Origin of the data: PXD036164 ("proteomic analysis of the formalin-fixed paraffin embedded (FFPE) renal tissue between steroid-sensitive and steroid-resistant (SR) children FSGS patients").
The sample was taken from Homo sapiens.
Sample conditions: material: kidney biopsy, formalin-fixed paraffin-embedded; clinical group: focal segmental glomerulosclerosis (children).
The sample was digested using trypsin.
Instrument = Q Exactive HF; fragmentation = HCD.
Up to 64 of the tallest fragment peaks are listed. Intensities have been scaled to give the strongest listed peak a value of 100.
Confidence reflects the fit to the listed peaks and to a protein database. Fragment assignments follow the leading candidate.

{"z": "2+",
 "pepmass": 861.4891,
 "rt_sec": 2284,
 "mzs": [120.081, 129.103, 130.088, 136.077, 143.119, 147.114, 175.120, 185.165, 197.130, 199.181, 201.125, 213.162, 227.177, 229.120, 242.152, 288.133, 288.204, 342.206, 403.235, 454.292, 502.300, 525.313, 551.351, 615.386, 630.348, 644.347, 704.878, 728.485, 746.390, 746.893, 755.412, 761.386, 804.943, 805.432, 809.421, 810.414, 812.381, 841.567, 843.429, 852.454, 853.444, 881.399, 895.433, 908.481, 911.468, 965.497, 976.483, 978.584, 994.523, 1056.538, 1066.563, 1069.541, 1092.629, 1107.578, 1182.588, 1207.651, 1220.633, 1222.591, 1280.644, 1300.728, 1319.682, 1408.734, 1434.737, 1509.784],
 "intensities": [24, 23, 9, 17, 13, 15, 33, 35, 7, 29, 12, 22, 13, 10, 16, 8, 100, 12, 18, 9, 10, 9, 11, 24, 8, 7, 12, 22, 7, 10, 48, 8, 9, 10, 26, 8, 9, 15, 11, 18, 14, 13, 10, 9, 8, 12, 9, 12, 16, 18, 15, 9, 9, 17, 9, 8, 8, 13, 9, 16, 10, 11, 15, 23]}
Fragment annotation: y(1) (175.120) | a(2) (185.165) | internal LI-CO (199.181) | internal VT (201.125) | b(2) (213.162) | internal LI (227.177) | internal DL (229.120) | y(2) (288.204) | y(3) (403.235) | y(4) (502.300) | y(5) (615.386) | y(13)^2+ (704.878) | y(14)-H2O^2+ (746.390) | y(14)-NH3^2+ (746.893) | y(14)^2+ (755.412) | y(15)^2+ (804.943) | y(7) (841.567) | b(9) (881.399) | b(10)-H2O (976.483) | b(11) (1107.578) | y(13) (1408.734) | b(14) (1434.737) | y(14) (1509.784)
Candidate peptides:
- IVTGGSDNHLILVDLR (prob. 99%)
Monoisotopic mass: 1720.9472 Da | Precursor mass error: +9.6 ppm | Intensity explained: 50% | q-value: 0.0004 | Source protein: Serine hydroxymethyltransferase, cytosolic (SHMT1, P34896) | Position in protein: 349-364 | Observed mass: 1720.964 Da | Order not fixed by the main ion series: G4-H9